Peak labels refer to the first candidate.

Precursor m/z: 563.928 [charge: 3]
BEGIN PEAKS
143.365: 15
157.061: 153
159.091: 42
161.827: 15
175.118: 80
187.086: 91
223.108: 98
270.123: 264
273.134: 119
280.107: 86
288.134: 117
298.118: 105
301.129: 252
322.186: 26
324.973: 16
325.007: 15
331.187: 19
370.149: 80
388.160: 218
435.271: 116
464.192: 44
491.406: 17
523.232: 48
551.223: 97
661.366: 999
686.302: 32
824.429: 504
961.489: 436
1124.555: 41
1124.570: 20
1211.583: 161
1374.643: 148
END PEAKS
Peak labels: y1 +R (175.118), y2 +F (322.186), y3 +L (435.271), y5 +PE (661.366), y5 2+ (331.187), y6 +Y (824.429), y7 +H (961.489), y8 +Y (1124.555), y9 +S (1211.583), y10 +Y (1374.643), b2-H2O (298.118), a2 (288.134), int. YH-CO (273.134), int. YH (301.129), int. SYH-H2O (370.149), int. SYH (388.160), int. YHY (464.192), int. YSYH (551.223), imm W (159.091)
Matches:
1. EWYSYHYPELFR, 99%
Chemical formula: C83H104N18O21
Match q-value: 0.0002
Protein match: Nucleolar protein 56 (nol-56, Q21276)
Location: 194-205
Stretches of unproven order: E1-W2, P8-E9

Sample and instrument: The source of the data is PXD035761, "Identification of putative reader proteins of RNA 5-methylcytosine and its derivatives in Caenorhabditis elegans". Material from Caenorhabditis elegans was analysed. Sample details: material: whole worm lysate, RNA bait pulldown; time: gravid adult; medium: NGM plates with E. coli HB101. Protein digestion was performed with trypsin. What were the spectra measured on? Q Exactive. Note that fragments of known charge are reported as if singly charged.